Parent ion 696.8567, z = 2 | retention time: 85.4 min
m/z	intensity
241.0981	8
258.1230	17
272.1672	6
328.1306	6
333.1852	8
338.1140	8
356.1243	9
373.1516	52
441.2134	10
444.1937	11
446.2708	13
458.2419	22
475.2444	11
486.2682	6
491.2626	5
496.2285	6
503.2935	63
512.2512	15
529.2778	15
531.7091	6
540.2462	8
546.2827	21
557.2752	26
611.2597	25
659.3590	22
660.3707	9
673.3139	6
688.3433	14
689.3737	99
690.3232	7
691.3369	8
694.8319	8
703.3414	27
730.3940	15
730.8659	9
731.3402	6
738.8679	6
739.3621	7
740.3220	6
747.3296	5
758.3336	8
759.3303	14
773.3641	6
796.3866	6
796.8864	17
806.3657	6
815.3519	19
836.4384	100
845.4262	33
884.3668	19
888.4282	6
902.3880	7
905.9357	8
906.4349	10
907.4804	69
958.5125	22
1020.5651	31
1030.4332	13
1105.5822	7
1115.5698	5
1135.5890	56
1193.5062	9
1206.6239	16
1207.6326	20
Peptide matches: {"WADLAFWGLASR": "very strong"}
Modifications: none
Chemical formula: C67H93N17O16
Matched intensity: 53%
Backbone bonds with an ion: 9 of 11
Order not shown by the fragments: A10-R12
Marked peaks:
  258.1230 b2
  333.1852 y3
  373.1516 b3
  446.2708 y4
  486.2682 y5-NH3
  503.2935 y5
  529.2778 a5
  557.2752 b5
  688.3433 p-NH3++
  689.3737 y6
  836.4384 y7
  907.4804 y8
  1020.5651 y9
  1135.5890 y10
  1206.6239 y11
  1207.6326 y11 isotope
Looks chimeric with: TNKFELEKEFDSFGPLVDC[+57.0215]WVAR, 4+, precursor 697.59. Ions: b4 491.2626, y5 691.3369, y6 806.3657, y9 1115.5698

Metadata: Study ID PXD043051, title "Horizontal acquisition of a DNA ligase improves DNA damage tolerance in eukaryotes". Sample organism: Adineta vaga. For digestion, trypsin was used. Instrument | timsTOF Pro.